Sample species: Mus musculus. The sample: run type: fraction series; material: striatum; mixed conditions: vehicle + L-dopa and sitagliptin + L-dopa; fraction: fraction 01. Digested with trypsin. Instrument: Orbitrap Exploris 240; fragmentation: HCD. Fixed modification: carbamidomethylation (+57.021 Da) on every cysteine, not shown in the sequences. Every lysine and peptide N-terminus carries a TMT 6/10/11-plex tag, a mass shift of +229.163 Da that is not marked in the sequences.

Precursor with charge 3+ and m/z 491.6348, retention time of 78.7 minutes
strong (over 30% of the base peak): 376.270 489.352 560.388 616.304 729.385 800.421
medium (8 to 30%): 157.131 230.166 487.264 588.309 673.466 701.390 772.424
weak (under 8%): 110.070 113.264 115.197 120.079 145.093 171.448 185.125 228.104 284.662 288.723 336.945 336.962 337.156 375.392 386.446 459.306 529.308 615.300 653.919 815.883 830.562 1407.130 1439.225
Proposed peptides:
#1 GAEELALALK (very high)
Modifications: only the fixed ones; Calculated mass: 1471.9016 Da; Share of listed intensity explained: 85%; Backbone bonds with an ion: 7 of 9; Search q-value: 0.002; Source protein: Leucine-rich repeat-containing protein 45 (Lrrc45, Q8CIM1); Precursor neutral mass: 1471.883 Da; Order not shown by the fragments: G1-E3
Annotation: 157.131 -> internal-LA-CO, 185.125 -> internal-LA, 230.166 -> intact tag, 376.270 -> y1, 487.264 -> b3, 489.352 -> y2, 560.388 -> y3, 588.309 -> a4, 616.304 -> b4, 673.466 -> y4, 701.390 -> a5, 729.385 -> b5, 772.424 -> a6, 800.421 -> b6